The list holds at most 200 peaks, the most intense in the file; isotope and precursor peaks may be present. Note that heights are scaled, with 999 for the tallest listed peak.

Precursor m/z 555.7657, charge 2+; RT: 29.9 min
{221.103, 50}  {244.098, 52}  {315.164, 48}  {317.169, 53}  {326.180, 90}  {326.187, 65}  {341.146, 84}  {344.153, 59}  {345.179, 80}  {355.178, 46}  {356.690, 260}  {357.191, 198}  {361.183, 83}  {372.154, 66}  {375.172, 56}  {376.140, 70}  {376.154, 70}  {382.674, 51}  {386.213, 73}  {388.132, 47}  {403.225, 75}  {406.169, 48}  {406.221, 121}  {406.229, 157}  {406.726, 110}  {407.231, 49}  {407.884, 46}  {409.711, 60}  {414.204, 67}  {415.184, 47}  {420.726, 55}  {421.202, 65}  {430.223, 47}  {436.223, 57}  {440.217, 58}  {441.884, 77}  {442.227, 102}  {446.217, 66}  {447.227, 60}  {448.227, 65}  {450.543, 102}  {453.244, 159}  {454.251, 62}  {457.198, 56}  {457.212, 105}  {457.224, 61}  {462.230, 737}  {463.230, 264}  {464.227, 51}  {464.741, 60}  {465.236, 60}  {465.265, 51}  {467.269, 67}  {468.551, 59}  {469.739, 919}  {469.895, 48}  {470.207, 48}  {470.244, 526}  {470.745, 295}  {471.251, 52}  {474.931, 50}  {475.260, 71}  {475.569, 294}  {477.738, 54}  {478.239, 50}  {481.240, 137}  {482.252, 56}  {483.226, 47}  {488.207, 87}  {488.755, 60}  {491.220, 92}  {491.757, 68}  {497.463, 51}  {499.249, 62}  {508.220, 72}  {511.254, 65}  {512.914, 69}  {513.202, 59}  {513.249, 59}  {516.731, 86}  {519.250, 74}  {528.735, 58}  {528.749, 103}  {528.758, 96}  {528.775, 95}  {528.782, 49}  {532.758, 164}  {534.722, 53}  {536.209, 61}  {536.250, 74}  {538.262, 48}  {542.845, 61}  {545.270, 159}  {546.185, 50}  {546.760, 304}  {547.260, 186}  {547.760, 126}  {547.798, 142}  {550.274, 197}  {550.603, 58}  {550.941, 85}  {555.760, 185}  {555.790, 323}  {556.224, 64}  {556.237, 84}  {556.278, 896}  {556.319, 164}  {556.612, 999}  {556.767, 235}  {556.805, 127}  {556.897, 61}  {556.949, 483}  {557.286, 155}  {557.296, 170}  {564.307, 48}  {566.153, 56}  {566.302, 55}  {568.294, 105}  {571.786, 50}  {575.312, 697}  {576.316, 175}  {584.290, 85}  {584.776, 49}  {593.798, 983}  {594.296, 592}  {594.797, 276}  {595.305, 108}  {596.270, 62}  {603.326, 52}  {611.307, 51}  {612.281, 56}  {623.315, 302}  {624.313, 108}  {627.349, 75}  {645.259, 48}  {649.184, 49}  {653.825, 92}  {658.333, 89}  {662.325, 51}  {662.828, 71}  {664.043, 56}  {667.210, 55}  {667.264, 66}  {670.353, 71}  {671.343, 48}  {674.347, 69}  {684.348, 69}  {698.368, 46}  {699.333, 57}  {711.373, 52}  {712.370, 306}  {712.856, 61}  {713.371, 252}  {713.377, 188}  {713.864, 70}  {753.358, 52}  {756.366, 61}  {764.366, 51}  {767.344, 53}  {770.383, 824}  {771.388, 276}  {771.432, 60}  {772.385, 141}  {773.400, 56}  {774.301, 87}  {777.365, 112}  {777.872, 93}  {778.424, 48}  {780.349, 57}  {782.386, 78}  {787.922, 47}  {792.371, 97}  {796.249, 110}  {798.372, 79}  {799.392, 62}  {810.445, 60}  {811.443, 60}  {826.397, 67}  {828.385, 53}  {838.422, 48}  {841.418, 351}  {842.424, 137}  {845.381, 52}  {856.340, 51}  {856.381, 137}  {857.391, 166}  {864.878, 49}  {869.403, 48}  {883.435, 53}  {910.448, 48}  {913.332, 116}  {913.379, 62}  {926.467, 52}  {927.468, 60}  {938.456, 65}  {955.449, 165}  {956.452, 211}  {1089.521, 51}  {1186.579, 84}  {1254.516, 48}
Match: GDPAFGYNAAK [99%]
Modified residues: none
Precursor mass error: +2.4 ppm
Intensity explained: 21%
Backbone bonds with an ion: 6 of 10
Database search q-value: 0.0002
Neutral mass: 1109.517 Da
Annotation:
341.146 b4
403.225 y4
406.169 int. GYNA
469.739 y9++
470.207 b5-H2O
470.244 y9++ M+1
470.745 y9++ M+2
471.251 y9++ M+3
488.207 b5
536.250 int. PAFGY
546.760 prec-H2O++
547.260 prec-H2O++ M+1
547.760 prec-H2O++ M+2
555.760 prec++
566.302 y5
623.315 y6
624.313 y6 M+1
753.358 y7-NH3
770.383 y7
771.388 y7 M+1
772.385 y7 M+2
841.418 y8
842.424 y8 M+1
938.456 y9

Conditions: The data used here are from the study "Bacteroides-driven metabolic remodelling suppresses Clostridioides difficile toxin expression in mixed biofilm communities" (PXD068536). Sampled organism(s): Phocaeicola dorei CL02T00C15. Recorded for this sample: strain: CL02T00C15; medium: SAB+ broth. Cleaved with trypsin. The mass spectrometer was timsTOF Pro.